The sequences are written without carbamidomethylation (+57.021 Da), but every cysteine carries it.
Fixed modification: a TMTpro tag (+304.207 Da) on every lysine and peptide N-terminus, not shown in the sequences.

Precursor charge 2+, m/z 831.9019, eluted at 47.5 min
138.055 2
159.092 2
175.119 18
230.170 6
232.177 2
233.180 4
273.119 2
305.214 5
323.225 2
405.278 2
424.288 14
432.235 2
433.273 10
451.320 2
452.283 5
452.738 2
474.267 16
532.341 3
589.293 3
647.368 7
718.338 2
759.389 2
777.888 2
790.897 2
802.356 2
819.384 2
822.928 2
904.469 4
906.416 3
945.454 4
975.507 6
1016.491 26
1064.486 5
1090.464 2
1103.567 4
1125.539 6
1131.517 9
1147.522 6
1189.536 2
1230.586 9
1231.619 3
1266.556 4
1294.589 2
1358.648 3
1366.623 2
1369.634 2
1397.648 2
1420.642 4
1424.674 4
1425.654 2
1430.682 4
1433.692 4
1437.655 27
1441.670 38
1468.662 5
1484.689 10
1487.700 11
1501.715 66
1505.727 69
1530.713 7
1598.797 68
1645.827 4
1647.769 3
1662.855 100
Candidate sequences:
- FM(ox)GTSTEDALDR (90%)
PTMs: oxidation on M2
Theoretical neutral mass: 1661.7891 Da
Mass error: +0.1 ppm
Intensity explained: 14%
Bond coverage: 8 of 11
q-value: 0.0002
Source protein: Sodium/hydrogen exchanger 6 (Slc9a6, D3ZJ86)
Position in protein: 672-683
Species: Rattus norvegicus
Neutral mass: 1661.789 Da
Order taken from the database: G3-T4, A9-D11
Peak annotations:
138.055 2 ?
159.092 2 ?
175.119 18 y1
230.170 6 ?
232.177 2 ?
233.180 4 ?
273.119 2 y2-NH3
305.214 5 tag ion
323.225 2 ?
405.278 2 ?
424.288 14 a1
432.235 2 ?
433.273 10 ?
451.320 2 ?
452.283 5 b1
452.738 2 ?
474.267 16 y4
532.341 3 ?
589.293 3 y5
647.368 7 ?
718.338 2 y6
759.389 2 ?
777.888 2 ?
790.897 2 ?
802.356 2 y7-NH3
819.384 2 y7
822.928 2 ?
904.469 4 ?
906.416 3 y8
945.454 4 ?
975.507 6 ?
1016.491 26 ?
1064.486 5 y10
1090.464 2 ?
1103.567 4 ?
1125.539 6 b8-CH4SO
1131.517 9 ?
1147.522 6 y11-CH4SO
1189.536 2 b8
1230.586 9 ?
1231.619 3 ?
1266.556 4 ?
1294.589 2 ?
1358.648 3 ?
1366.623 2 ?
1369.634 2 ?
1397.648 2 ?
1420.642 4 ?
1424.674 4 ?
1425.654 2 ?
1430.682 4 ?
1433.692 4 ?
1437.655 27 ?
1441.670 38 ?
1468.662 5 ?
1484.689 10 ?
1487.700 11 ?
1501.715 66 ?
1505.727 69 ?
1530.713 7 ?
1598.797 68 ?
1645.827 4 ?
1647.769 3 ?
1662.855 100 ?
Further peaks fit a co-eluting peptide: QVDADAAQQWAR, charge 2, m/z 831.93; its peaks: y3 (432.24), b2 (532.34), b3 (647.37), y6 (759.39), b6 (904.47), y8 (945.45), b7 (975.51), y9 (1016.49), b8 (1103.57), y10 (1131.52), y11 (1230.59), b9 (1231.62)

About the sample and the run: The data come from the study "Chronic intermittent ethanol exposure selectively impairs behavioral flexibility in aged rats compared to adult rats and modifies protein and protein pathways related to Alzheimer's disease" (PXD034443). The sample material stems from Rattus norvegicus. The proteins had been digested by trypsin. What were the spectra measured on? Q Exactive HF.